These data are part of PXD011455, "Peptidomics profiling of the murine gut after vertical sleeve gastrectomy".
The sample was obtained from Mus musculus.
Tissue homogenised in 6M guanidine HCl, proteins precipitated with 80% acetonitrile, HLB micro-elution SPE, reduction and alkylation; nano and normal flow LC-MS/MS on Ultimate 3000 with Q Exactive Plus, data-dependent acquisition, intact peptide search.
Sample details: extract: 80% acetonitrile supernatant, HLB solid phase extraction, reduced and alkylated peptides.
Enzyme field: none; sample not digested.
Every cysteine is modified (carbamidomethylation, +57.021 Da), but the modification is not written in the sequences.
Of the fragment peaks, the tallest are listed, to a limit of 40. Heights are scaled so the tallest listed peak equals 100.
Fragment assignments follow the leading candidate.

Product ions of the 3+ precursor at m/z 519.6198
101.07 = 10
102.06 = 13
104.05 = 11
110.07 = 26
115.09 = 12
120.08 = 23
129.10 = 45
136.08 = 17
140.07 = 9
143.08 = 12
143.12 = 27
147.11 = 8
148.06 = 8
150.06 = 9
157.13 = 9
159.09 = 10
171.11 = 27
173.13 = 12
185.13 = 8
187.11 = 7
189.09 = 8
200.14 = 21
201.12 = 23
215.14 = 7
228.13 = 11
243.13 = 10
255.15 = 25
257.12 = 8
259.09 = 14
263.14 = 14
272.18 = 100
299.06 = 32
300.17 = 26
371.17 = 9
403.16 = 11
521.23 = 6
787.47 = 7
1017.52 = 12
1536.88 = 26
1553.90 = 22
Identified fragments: {"y7": 787.47, "y9": 1017.52, "b2": 171.11, "a2": 143.12, "imm(Q)": 101.07}
Peptide candidates:
* VAAANIDDKRQVVSA: 0.60